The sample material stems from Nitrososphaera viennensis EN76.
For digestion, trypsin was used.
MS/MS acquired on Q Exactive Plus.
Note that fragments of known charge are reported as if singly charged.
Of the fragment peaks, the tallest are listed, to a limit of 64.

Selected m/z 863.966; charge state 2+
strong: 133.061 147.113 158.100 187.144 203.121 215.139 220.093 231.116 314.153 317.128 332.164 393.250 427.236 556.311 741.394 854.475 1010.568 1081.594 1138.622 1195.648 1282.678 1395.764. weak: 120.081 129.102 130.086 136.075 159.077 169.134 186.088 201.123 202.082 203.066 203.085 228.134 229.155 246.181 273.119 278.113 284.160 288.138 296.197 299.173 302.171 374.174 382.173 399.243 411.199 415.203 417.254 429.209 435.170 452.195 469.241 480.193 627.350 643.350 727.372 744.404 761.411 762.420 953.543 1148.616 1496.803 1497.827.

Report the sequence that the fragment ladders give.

The neutral mass is 1725.917 Da for the 2+ precursor at m/z 863.966.

The y series goes from the C-terminus, and its starting value is water plus a proton (19.018):
y1 147.113: +128.095 = K
y2 246.181: +99.068 = V
y3 393.250: +147.069 = F
y4 556.311: +163.061 = Y
y5 627.350: +71.039 = A
y6 741.394: +114.044 = N
y7 854.475: +113.081 = L/I
y8 953.543: +99.068 = V
y9 1010.568: +57.025 = G
y10 1081.594: +71.026 = A
y11 1138.622: +57.028 = G
y12 1195.648: +57.026 = G
y13 1282.678: +87.030 = S
y14 1395.764: +113.086 = L/I
y15 1496.803: +101.039 = T
From the last y ion up to MH+: 230.12 = a gap that may be M + V (this step gives no order)

Reading from the N-terminal end, the b series starts at a proton (1.007):
b2 231.116: +230.109 = a gap that may be E + T, or M + V (this step gives no order)
b3 332.164: +101.048 = T

The steps fix <gap 230.109>TLSGGAGVLNAYFVK, where a mass stands for residues that they leave open. Mass does not tell L from I, so L stands for either.

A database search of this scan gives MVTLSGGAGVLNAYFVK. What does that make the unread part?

230.109: MV, 230.109 by calculation
Calculated mass 1725.912 Da; observed 1725.917 Da.

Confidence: very strong
Peak labels:
immonium F	120.08
y1-H2O	129.10
y1-NH3	130.09
immonium Y	136.08
y1	147.11
internal-NA	186.09
internal-TL-CO	187.14
internal-VT	201.12
internal-SGG	202.08
a2	203.12
internal-TL	215.14
internal-LN	228.13
y2-NH3	229.16
b2	231.12
y2	246.18
internal-SGGA	273.12
internal-TLS-H2O	284.16
internal-LNA	299.17
internal-TLS	302.17
b3-H2O	314.15
b3	332.16
y3	393.25
b4-H2O	427.24
y4	556.31
y5	627.35
y6	741.39
y7	854.48
y8	953.54
y9	1010.57
y10	1081.59
y11	1138.62
y12	1195.65
y13	1282.68
y14	1395.76
y15	1496.80